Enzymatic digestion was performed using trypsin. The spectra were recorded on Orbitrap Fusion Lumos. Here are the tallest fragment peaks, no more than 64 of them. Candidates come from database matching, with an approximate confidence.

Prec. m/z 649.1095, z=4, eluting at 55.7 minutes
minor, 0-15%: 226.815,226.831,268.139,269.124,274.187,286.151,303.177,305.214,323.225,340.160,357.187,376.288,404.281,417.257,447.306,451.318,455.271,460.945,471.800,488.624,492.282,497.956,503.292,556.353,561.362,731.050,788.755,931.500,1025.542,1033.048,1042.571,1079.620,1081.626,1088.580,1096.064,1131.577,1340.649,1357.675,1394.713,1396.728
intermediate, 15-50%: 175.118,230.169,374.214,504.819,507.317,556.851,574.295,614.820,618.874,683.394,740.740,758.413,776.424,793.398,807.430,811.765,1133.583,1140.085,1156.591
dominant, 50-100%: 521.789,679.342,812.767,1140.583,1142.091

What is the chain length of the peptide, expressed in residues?
18 residues.

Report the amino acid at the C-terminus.
Arginine, R.

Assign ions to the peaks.
- 175.12: y1+ +R
- 303.18: y2+ +Q
- 374.21: y3+ +A
- 574.30: y5+ +AE
- 758.41: y7+ +AL
- 1042.57: y9+ +RQ
- 521.79: y9++
- 614.82: y11++ +AD
- 1357.68: y12+ +E
- 679.34: y12++
- 793.40: y14++ +LD
- 404.28: b1+ +[+304.2071]-V
- 447.31: b3++ +GK[+304.2071]
- 504.82: b4++ +D
- 561.36: b5++ +L
- 618.87: b6++ +D
- 683.39: b7++ +E
- 776.42: b9++ +AD
- 740.74: b15+++
- 286.15: y2-NH3+
- 357.19: y3-NH3+
- 1025.54: y9-NH3+
- 1340.65: y12-NH3+
- 376.29: a1+
- 305.21: cleaved tag

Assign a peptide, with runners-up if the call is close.
[+304.2071]-VGK[+304.2071]DLDEADRQALAEAQR (prob. 98%)

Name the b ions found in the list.
b1, b3, b4, b5, b6, b7, b9 and b15.

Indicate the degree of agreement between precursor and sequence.
We calculate m/z 649.1102, so the error is -1.1 ppm.

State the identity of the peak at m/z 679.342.
The peak at m/z 679.342 comes from y12++, that is, the last 12 residues (EADRQALAEAQR), charge 2+.

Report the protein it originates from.
Glycine zipper 2TM domain-containing protein (Bd1047, Q6MP21), residues 69 to 86.